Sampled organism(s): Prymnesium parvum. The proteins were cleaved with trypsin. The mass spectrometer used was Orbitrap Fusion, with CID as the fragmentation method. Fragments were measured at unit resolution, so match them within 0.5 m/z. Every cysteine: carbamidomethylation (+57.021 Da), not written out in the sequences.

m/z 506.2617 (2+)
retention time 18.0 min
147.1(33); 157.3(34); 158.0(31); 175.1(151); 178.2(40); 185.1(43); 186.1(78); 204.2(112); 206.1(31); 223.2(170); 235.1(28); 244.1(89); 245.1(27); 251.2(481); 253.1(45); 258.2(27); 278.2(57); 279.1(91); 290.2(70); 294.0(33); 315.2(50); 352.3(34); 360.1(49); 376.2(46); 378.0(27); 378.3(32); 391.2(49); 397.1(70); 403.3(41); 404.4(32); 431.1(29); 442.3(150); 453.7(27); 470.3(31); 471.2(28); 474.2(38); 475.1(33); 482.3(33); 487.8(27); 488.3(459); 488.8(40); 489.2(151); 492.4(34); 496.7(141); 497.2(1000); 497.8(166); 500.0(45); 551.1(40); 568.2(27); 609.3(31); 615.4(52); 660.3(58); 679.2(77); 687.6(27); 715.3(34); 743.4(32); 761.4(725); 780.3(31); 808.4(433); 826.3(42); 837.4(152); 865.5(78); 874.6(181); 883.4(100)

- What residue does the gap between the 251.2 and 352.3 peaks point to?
  The interval measures 101.1 and matches threonine (T), residue mass 101.0.

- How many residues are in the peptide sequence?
  It has 8 residues.

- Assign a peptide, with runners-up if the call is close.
  HLTQEIDR
Certainty: 99%
Next best: none close

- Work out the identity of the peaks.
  {"p-18^2+": 497.2, "y6": 761.4, "b2": 251.2, "y7": 874.6, "a2": 223.2, "b7": 837.4, "y1": 175.1, "y2": 290.2, "y5": 660.3, "y3": 403.3, "b3": 352.3, "y6-18": 743.4, "b5": 609.3}

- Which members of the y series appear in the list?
  y1, y2, y3, y5, y6 and y7.